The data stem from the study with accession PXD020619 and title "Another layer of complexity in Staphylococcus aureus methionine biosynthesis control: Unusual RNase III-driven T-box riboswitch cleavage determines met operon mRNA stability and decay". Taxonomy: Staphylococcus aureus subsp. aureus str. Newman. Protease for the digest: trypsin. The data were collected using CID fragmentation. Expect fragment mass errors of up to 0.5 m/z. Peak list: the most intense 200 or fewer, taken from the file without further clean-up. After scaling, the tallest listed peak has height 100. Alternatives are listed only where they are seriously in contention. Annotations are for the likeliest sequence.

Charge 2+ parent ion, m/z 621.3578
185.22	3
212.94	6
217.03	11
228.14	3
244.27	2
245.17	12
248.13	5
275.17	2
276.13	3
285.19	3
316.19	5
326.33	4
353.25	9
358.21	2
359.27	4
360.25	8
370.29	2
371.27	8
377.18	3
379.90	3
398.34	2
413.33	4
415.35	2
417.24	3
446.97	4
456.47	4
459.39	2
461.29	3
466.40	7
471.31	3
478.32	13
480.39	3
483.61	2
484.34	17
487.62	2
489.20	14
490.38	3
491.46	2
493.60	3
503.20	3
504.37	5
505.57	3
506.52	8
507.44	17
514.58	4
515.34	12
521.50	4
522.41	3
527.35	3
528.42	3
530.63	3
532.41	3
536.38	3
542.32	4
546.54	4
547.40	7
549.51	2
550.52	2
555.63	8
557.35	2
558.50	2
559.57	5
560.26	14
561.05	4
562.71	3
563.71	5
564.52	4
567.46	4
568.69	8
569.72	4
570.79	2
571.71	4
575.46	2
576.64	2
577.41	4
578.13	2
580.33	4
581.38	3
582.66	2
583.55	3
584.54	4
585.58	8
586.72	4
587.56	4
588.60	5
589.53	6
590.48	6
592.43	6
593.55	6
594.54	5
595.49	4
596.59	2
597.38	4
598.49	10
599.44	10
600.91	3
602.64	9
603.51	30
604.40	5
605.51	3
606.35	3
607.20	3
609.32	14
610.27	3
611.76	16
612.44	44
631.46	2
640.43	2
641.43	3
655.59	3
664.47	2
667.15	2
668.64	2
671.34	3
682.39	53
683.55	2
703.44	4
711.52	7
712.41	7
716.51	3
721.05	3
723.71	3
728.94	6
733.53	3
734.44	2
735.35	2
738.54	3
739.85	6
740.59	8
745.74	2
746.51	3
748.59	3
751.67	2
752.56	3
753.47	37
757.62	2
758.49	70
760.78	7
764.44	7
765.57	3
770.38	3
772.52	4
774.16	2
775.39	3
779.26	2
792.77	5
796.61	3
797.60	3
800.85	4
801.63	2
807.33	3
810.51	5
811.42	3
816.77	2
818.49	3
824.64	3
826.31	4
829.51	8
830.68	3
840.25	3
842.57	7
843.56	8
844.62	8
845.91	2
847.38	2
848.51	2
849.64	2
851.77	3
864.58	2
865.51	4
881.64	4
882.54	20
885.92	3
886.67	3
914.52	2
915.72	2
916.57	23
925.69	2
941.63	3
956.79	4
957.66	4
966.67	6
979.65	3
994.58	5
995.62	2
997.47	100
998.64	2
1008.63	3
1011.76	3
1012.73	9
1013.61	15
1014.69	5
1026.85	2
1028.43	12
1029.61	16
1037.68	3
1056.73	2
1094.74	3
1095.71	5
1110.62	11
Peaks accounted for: {"489.20": "y4", "758.49": "y7 +PAT", "829.51": "y8 +A", "916.57": "y9 +S", "1029.61": "y10 +I", "515.34": "y10^2", "326.33": "b3 +VLI", "413.33": "b4 +S", "484.34": "b5 +A", "753.47": "b8 +PAT", "810.51": "b9 +G", "1095.71": "b11 +D[+57.0215]L", "506.52": "y10-18^2", "185.22": "a2", "612.44": "parent-18^2", "490.38": "y4 M+1", "830.68": "y8 M+1"}
Assignment: VLISAPATGD[+57.0215]LK, moderate, 70%